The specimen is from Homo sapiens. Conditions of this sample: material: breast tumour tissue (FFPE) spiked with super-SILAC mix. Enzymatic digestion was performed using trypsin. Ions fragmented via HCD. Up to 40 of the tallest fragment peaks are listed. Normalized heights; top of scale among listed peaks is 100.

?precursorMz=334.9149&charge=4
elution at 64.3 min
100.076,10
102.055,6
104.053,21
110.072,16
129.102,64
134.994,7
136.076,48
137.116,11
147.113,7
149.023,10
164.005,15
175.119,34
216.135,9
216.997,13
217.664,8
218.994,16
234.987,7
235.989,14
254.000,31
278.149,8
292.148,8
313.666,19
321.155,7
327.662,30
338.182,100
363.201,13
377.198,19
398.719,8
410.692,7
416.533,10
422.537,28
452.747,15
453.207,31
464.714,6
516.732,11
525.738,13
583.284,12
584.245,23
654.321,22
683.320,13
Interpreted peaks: Imm-E = 102.055 | Imm-M = 104.053 | Imm-H = 110.072 | Imm-Y = 136.076 | y1 = 175.119 | internal-SK = 216.135 | y2-NH3 = 321.155 | b6++ = 327.662 | y2 = 338.182 | b7++ = 377.198 | y6++ = 410.692 | y10+++ = 422.537 | y3 = 453.207 | y8-H2O++ = 516.732 | y8++ = 525.738 | y4 = 584.245 | b6 = 654.321 | y5 = 683.320
Putative peptide: ASKETHVMDYR
ID confidence: 0.99
Modified residues: none
Molecular formula: C56H89N17O19S
Calculated monoisotopic mass: 1335.6241 Da
Precursor error: +4.7 ppm
Explained intensity: 58%
Bonds covered: 8 of 10
Protein match: Proteasome activator complex subunit 2 (PSME2, Q9UL46)
Observed mass: 1335.630 Da
Residues whose order the peaks leave open: S2-K3, E4-T5